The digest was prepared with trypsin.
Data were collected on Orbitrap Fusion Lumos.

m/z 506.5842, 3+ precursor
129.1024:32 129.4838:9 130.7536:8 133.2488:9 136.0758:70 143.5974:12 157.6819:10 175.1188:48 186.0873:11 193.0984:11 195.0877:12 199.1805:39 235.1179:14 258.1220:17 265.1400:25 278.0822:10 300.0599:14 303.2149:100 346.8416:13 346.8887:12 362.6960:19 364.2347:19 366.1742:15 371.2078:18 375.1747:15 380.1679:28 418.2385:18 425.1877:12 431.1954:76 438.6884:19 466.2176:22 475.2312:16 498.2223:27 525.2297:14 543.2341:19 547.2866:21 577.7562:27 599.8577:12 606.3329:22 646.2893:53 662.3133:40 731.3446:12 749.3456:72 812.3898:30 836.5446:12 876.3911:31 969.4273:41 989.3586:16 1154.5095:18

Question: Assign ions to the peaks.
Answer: y1+ +R (175.12), y2+ +K (303.21), y3+ +D (418.24), y4+ +E (547.29), y5+ +D (662.31), y6+ +S (749.35), y6++ (375.17), y8+ +GY (969.43), y10+ +GQ (1154.51), y10++ (577.76), y11++ +H (646.29), y11+++ (431.20), b3+ +IIH (364.23), b6+ +GQG (606.33), y2-NH3++ (143.60), y4-H2O++ (265.14), y6-H2O+ (731.34), y6-H2O++ (366.17), a2+ (199.18), GQ internal (186.09), HG internal (195.09), HGQG internal (380.17), Y immonium (136.08)

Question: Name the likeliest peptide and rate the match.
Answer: IIHGQGYSDEDKR
Confidence in the match: very strong, 99%